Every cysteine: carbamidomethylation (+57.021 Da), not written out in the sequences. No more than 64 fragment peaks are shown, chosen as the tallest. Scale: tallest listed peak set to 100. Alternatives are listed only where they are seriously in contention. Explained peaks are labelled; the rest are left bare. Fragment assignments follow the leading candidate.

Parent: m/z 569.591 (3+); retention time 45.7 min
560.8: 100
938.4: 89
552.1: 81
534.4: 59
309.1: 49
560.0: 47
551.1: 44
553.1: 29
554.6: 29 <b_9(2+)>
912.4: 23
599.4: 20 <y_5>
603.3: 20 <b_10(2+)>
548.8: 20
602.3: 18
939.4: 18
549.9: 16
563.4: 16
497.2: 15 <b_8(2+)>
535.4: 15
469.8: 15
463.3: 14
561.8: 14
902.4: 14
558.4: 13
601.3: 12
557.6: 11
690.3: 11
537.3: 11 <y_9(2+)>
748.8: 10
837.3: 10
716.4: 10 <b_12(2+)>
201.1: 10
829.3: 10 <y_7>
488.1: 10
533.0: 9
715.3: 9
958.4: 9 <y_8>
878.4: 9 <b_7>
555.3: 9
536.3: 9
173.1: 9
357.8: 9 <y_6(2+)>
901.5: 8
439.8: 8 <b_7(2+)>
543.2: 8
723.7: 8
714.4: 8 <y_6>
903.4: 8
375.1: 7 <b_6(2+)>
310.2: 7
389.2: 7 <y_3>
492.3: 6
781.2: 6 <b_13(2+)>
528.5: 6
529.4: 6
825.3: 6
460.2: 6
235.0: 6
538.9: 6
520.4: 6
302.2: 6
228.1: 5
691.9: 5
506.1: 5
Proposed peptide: SYHM[Oxidation]VDEDDPILEK (very strong)
Calculated monoisotopic mass: 1705.7505 Da; Explained intensity: 16%; Bonds covered: 9 of 13; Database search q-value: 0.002

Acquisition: Digestion was done with trypsin. The fragments were produced by CID. Low-resolution MS/MS; allow 0.5 m/z on fragment masses.